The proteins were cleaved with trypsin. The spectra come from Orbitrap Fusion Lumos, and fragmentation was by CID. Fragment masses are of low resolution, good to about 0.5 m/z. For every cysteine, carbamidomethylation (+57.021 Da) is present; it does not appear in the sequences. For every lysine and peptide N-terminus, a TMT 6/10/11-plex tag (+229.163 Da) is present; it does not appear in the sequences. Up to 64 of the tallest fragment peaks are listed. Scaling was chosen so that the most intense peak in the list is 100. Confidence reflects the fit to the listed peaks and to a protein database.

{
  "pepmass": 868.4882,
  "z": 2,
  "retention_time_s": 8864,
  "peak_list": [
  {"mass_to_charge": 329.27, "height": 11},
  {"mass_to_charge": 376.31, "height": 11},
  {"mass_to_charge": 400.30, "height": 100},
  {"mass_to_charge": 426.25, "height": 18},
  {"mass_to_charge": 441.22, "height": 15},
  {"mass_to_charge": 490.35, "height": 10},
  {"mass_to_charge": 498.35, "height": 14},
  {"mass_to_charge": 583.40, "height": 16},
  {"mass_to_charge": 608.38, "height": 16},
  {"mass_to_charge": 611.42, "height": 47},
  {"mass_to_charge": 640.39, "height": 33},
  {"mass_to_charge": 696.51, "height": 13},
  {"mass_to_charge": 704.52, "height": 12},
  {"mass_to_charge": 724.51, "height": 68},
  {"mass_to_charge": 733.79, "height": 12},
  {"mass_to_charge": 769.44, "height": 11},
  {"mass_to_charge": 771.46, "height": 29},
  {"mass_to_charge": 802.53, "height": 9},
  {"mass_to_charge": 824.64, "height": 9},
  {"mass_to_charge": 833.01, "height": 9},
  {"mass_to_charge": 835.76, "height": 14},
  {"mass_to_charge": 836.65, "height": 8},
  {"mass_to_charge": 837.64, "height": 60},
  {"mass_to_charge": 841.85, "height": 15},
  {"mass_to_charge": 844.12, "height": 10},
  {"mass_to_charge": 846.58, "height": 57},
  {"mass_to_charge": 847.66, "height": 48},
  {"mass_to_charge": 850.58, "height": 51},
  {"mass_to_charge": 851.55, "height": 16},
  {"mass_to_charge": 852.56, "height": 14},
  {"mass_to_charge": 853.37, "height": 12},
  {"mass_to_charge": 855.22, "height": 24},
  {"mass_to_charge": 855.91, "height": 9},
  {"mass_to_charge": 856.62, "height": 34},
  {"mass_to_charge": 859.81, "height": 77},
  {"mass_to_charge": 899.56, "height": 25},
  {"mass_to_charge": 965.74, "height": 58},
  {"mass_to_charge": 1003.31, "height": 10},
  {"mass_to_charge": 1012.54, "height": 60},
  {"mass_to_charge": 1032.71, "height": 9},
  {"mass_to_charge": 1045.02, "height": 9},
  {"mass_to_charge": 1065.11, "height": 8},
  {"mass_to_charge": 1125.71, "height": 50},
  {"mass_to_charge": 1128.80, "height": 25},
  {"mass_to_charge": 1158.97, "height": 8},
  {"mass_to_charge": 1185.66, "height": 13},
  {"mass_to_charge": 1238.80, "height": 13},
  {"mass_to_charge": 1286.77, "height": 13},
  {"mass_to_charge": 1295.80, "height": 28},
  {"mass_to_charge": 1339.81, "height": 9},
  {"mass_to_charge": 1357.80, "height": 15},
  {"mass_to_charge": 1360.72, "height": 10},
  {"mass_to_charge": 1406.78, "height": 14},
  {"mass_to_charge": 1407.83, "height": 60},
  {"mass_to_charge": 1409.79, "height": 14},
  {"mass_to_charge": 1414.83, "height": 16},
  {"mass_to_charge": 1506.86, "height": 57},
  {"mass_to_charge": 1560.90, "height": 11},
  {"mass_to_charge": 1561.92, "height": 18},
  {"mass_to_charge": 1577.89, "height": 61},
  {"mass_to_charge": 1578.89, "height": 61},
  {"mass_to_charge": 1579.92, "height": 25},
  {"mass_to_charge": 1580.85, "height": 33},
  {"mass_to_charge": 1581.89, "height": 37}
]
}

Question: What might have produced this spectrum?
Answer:
#1 PNGLILQYGTAGFR (99%)

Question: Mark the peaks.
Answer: 441.22 = b2+ or y8-H2O++; 498.35 = b3+; 583.40 = a4+; 608.38 = y6+; 611.42 = b4+; 696.51 = a5+; 724.51 = b5+; 771.46 = y7+; 837.64 = b6+; 859.81 = prec-H2O++; 899.56 = y8+; 965.74 = b7+; 1012.54 = y9+; 1125.71 = y10+; 1128.80 = b8+; 1185.66 = b9+; 1238.80 = y11+; 1286.77 = b10+; 1295.80 = y12+; 1339.81 = b11-H2O+; 1357.80 = b11+; 1409.79 = y13+; 1414.83 = b12+; 1561.92 = b13+

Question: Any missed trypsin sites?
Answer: It has none.